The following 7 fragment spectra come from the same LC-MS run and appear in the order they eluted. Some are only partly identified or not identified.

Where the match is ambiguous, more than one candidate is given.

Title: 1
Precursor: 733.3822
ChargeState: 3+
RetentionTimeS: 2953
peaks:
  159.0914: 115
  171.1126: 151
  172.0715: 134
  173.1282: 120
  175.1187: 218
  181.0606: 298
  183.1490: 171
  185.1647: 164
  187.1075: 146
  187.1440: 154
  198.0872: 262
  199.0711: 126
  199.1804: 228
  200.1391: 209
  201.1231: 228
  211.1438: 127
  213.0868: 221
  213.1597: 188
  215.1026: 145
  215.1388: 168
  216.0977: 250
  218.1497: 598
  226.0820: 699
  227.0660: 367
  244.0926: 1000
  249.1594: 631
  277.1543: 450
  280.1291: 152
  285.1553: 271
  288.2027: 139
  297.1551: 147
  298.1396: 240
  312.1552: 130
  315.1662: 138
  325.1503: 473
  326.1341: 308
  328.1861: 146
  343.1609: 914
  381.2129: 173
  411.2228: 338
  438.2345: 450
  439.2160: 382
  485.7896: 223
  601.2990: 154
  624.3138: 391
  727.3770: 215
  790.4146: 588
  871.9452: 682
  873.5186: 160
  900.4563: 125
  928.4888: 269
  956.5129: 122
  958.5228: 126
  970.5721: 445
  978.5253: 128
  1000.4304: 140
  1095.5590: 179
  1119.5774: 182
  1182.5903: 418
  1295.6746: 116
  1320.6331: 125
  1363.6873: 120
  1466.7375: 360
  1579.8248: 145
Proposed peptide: QDVLYLGNLSSLRDWGYAK (confident)
Assigned peaks:
y2: 218.1497
y3: 381.2129
y4: 438.2345
y5: 624.3138
y9: 1095.5590
y10: 1182.5903
y11: 1295.6746
y13: 1466.7375
y14: 1579.8248
y14^2: 790.4146
y15^2: 871.9452
y16^2: 928.4888
b2: 244.0926
b3: 343.1609
y2-H2O: 200.1391
y2-NH3: 201.1231
b2-H2O: 226.0820
b2-NH3: 227.0660
b3-H2O: 325.1503
b3-NH3: 326.1341
b4-NH3: 439.2160
b5-H2O: 601.2990
b16-H2O^2: 900.4563
a2: 216.0977
a3: 315.1662
p-H2O^3: 727.3770
int(LG): 171.1126
int(GN): 172.0715
int(VL-CO): 185.1647
int(DV-CO): 187.1075
int(VL): 213.1597
int(DV): 215.1026
int(LY-CO): 249.1594
int(LY): 277.1543
int(LGN): 285.1553
int(DVL): 328.1861
immonium W: 159.0914

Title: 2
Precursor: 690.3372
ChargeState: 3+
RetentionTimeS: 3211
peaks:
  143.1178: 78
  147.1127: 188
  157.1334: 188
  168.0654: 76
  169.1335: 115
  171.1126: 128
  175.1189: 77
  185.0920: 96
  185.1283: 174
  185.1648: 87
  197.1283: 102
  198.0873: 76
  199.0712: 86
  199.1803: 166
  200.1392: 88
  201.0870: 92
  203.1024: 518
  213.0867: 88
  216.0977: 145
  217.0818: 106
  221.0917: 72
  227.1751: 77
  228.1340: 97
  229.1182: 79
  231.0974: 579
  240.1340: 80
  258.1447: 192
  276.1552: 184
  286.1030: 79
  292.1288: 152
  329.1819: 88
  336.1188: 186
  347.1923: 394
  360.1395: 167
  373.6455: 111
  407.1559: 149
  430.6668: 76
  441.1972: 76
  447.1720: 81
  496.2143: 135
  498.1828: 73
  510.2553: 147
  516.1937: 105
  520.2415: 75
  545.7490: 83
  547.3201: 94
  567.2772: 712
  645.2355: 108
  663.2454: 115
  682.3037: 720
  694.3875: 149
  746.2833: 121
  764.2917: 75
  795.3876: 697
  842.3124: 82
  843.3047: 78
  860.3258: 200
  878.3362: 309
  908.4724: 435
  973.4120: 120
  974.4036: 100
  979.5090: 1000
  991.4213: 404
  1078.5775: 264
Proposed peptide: TEESSETNLVALLDGYAEK (confident)
Assigned peaks:
y1: 147.1127
y2: 276.1552
y3: 347.1923
y4: 510.2553
y5: 567.2772
y6: 682.3037
y7: 795.3876
y8: 908.4724
y9: 979.5090
y10: 1078.5775
b2: 231.0974
b3: 360.1395
b4: 447.1720
b6: 663.2454
b7: 764.2917
b8: 878.3362
b9: 991.4213
y2-H2O: 258.1447
y3-H2O: 329.1819
b2-H2O: 213.0867
b5-H2O: 516.1937
b6-H2O: 645.2355
b7-H2O: 746.2833
b8-H2O: 860.3258
b9-H2O: 973.4120
a2: 203.1024
int(VA-CO): 143.1178
int(AL-CO): 157.1334
int(VA): 171.1126
int(AL): 185.1283
int(TN-H2O): 198.0873
int(ES-H2O): 199.0712
int(LL-CO): 199.1803
int(NL-CO): 200.1392
int(AE): 201.0870
int(TN): 216.0977
int(ES): 217.0818
int(GY): 221.0917
int(LL): 227.1751
int(NL): 228.1340
int(LD): 229.1182
int(GYA): 292.1288
int(DGY): 336.1188
int(DGYA): 407.1559

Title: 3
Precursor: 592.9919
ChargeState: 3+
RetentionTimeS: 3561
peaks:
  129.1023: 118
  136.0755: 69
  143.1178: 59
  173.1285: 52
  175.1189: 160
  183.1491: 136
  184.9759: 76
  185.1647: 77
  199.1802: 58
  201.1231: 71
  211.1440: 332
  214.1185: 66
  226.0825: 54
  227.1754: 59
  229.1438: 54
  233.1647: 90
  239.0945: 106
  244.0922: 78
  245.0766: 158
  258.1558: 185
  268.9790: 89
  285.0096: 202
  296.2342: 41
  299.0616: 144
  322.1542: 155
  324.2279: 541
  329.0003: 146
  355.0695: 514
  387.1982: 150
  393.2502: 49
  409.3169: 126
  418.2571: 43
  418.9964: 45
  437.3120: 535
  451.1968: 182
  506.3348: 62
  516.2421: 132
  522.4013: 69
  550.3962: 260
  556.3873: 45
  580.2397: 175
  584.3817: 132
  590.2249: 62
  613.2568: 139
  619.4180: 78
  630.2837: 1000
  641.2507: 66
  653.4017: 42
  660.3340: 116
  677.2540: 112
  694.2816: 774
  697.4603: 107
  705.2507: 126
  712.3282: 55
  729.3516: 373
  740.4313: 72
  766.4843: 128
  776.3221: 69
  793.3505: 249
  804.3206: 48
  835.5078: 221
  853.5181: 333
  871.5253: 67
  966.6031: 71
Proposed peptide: IPLIIFSSLVNEEM[Oxidation]R (confident)
Assigned peaks:
y1: 175.1189
y2: 322.1542
y3: 451.1968
y4: 580.2397
y5: 694.2816
y6: 793.3505
b2: 211.1440
b3: 324.2279
b4: 437.3120
b5: 550.3962
b6: 697.4603
b8: 871.5253
y2-CH4SO: 258.1558
y3-CH4SO: 387.1982
y4-CH4SO: 516.2421
y5-CH4SO: 630.2837
y5-NH3: 677.2540
y6-CH4SO: 729.3516
y6-NH3: 776.3221
b7-H2O: 766.4843
b8-H2O: 853.5181
b9-H2O: 966.6031
a2: 183.1491
a3: 296.2342
a4: 409.3169
a5: 522.4013
int(SL-CO): 173.1285
int(LI-CO): 199.1802
int(SL): 201.1231
int(VN): 214.1185
int(NE-H2O): 226.0825
int(LI): 227.1754
int(NE): 244.0922
int(PLIIF): 584.3817

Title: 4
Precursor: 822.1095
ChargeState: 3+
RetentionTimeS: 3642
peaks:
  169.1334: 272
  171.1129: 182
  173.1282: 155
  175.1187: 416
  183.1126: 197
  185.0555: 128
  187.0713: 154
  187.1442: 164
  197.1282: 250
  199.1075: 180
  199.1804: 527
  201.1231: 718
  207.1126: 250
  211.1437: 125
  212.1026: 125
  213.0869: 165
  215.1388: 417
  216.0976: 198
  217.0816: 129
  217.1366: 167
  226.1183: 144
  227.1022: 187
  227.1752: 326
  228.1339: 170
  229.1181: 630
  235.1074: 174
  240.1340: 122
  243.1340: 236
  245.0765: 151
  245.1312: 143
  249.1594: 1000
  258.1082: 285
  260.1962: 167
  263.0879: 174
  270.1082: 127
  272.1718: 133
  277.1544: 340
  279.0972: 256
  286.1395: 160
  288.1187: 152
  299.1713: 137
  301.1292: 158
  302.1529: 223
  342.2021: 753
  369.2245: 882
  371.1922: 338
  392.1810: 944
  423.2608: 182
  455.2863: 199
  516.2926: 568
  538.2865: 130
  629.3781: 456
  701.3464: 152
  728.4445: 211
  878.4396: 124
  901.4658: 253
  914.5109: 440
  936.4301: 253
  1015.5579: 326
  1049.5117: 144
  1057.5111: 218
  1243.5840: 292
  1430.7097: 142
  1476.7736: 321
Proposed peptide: IYDILEQIGYNKLSIYDYLK (fairly confident)
Assigned peaks:
y2: 260.1962
y3: 423.2608
y4: 538.2865
y5: 701.3464
y7: 901.4658
y12: 1476.7736
b2: 277.1544
b3: 392.1810
a2: 249.1594

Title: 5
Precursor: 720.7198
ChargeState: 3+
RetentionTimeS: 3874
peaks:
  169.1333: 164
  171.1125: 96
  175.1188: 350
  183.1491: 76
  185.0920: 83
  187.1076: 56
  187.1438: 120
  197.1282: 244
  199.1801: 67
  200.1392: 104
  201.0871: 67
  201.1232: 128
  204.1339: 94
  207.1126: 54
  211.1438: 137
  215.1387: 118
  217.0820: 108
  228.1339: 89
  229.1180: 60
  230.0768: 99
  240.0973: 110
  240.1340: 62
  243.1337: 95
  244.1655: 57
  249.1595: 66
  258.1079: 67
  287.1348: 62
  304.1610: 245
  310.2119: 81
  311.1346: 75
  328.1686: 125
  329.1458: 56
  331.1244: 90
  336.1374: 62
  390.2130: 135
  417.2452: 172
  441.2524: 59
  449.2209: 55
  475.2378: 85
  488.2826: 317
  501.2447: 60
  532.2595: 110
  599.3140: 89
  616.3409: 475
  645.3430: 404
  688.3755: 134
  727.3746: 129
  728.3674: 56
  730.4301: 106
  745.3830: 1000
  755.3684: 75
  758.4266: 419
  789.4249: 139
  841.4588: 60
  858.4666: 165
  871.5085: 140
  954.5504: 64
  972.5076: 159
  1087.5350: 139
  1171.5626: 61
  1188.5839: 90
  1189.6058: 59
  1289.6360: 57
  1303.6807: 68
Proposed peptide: IPVMFGILTTDNIEQAIER (confident)
Assigned peaks:
y1: 175.1188
y2: 304.1610
y3: 417.2452
y4: 488.2826
y5: 616.3409
y6: 745.3830
y7: 858.4666
y8: 972.5076
y9: 1087.5350
y10: 1188.5839
y11: 1289.6360
b2: 211.1438
b3: 310.2119
b4: 441.2524
b6: 645.3430
b7: 758.4266
b8: 871.5085
y2-NH3: 287.1348
y5-NH3: 599.3140
y6-H2O: 727.3746
y10-NH3: 1171.5626
b9-H2O: 954.5504
a2: 183.1491
a7: 730.4301
int(PV-CO): 169.1333
int(GI): 171.1125
int(LT-CO): 187.1438
int(PV): 197.1282
int(NI-CO): 200.1392
int(LT): 215.1387
int(TD): 217.0820
int(NI): 228.1339
int(DN): 230.0768
int(EQ-H2O): 240.0973
int(IE): 243.1337
int(EQ): 258.1079
int(EQA-H2O): 311.1346
int(PVM): 328.1686
int(EQA): 329.1458
int(TDN): 331.1244
int(MFG): 336.1374
int(MFGI): 449.2209
int(PVMF): 475.2378
int(PVMFG): 532.2595

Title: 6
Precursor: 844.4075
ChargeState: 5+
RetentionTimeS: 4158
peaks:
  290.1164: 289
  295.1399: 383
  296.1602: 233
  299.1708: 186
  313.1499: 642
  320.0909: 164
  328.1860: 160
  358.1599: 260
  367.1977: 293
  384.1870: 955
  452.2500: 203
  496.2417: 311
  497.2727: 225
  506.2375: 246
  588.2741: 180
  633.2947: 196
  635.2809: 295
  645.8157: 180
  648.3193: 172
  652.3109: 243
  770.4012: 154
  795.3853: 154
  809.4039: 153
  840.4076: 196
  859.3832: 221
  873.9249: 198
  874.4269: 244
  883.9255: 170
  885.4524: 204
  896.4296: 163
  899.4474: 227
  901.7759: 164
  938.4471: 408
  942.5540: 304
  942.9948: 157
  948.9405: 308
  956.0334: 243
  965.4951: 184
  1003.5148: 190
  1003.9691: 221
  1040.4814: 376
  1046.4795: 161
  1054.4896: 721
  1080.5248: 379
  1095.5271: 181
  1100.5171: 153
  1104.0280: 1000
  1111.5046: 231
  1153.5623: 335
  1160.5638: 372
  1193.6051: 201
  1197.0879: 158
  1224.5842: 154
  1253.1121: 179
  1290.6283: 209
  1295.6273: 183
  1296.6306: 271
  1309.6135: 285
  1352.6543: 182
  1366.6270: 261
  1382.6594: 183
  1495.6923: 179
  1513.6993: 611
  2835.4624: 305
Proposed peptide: MSALDEIRETYGFPTNAIVTM[Oxidation]EEVVEHLYNKEC[Carbamidomethyl]QGK (tentative)
Assigned peaks:
y20^2: 1197.0879
y29^3: 1153.5623
b3: 290.1164
b11: 1309.6135
b12: 1366.6270
b13: 1513.6993
b17^2: 948.9405
y17-H2O^2: 1046.4795
y22-H2O^2: 1295.6273
b13-H2O: 1495.6923

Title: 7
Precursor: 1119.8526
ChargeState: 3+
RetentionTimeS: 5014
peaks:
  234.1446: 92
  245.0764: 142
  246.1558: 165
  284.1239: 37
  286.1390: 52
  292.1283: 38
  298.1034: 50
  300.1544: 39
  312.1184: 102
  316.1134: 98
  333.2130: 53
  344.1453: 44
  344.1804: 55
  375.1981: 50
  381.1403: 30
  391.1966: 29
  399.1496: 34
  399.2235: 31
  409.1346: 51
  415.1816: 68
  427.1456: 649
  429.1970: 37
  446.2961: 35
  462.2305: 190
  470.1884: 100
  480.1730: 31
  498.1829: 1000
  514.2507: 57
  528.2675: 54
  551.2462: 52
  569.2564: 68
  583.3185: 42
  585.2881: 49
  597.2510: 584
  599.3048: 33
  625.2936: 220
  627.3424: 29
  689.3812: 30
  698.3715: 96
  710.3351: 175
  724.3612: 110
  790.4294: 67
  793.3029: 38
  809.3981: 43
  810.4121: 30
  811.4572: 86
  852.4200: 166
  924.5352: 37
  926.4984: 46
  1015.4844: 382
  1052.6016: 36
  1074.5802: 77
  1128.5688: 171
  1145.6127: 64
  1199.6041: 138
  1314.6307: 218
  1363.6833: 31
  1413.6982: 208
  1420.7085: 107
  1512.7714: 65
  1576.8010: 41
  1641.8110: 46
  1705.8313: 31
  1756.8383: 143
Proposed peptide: [Gln->pyro-Glu]-QAEDAVLVDSSEM[Oxidation]NIDEVVDAIYQVYSEAR (confident)
Assigned peaks:
y2: 246.1558
y3: 375.1981
y4: 462.2305
y5: 625.2936
y6: 724.3612
y7: 852.4200
y8: 1015.4844
y9: 1128.5688
y10: 1199.6041
y11: 1314.6307
y12: 1413.6982
y13: 1512.7714
y14: 1641.8110
y15: 1756.8383
b3: 312.1184
b4: 427.1456
b5: 498.1829
b6: 597.2510
b7: 710.3351
b8: 809.3981
b4-H2O: 409.1346
b5-H2O: 480.1730
a3: 284.1239
a4: 399.1496
a5: 470.1884
a6: 569.2564
int(ED): 245.0764
int(DAV): 286.1390
int(YQ): 292.1283
int(AED-H2O): 298.1034
int(DAI): 300.1544
int(AED): 316.1134
int(DEV): 344.1453
int(YQV): 391.1966
int(DAVL): 399.2235
int(EDAV): 415.1816

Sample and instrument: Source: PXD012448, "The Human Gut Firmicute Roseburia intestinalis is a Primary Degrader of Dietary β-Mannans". Taxonomy: Roseburia intestinalis L1-82. enzyme=trypsin. Instrument: Q Exactive, HCD.